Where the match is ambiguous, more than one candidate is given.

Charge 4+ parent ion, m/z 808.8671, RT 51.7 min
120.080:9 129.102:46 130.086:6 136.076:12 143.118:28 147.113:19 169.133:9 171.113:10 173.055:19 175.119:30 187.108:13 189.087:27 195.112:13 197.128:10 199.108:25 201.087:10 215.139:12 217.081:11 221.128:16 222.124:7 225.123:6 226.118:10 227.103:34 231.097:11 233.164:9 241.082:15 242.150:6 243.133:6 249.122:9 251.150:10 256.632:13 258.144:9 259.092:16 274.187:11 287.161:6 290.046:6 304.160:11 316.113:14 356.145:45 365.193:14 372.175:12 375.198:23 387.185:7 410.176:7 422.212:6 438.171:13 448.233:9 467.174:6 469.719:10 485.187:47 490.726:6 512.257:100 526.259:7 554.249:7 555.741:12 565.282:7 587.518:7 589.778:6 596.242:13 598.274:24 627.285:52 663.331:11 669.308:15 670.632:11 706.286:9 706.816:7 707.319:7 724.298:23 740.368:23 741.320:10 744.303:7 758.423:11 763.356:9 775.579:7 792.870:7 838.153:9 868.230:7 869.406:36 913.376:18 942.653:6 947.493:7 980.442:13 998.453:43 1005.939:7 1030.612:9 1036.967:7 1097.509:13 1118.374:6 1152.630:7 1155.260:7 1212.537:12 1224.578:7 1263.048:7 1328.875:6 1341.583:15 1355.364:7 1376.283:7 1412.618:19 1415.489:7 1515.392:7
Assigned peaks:
* 173.055 = b1
* 175.119 = y1
* 256.632 = y4^2
* 304.160 = y2
* 316.113 = internal AED
* 356.145 = internal PEE
* 372.175 = internal EEI
* 375.198 = y3
* 387.185 = internal KEE
* 410.176 = a4
* 438.171 = b4
* 485.187 = internal PEEE
* 490.726 = y8-H2O^2
* 512.257 = y4
* 555.741 = b10^2
* 596.242 = b6
* 598.274 = y10-NH3^2
* 627.285 = y5
* 669.308 = internal PEEELA
* 670.632 = y17^3
* 706.286 = b7-H2O
* 706.816 = y12^2
* 707.319 = y12^2 13C
* 724.298 = b7
* 740.368 = y6
* 763.356 = y13^2
* 869.406 = y7
* 980.442 = y8-H2O
* 998.453 = y8
* 1097.509 = y9
* 1212.537 = y10
* 1341.583 = y11
* 1412.618 = y12
Peptide call: (carb)-EAGHGTQKEEIPEEELAEDVEEIDHAER [0.99]
PTMs: carbamylation on the N-terminus
Elemental formula: C133H206N38O56
Error: -1.5 ppm
Share of listed intensity explained: 49%
Bond coverage: 19 of 27

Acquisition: Biological source: Homo sapiens. Sample details: clinical group: histologically normal; time: fetal; material: testis; extract: basic reversed-phase peptide fractionation; method: basic reversed-phase fractionation, LTQ Orbitrap Elite; fraction: 13. Peptides were generated by digestion with trypsin. Fragmentation: HCD.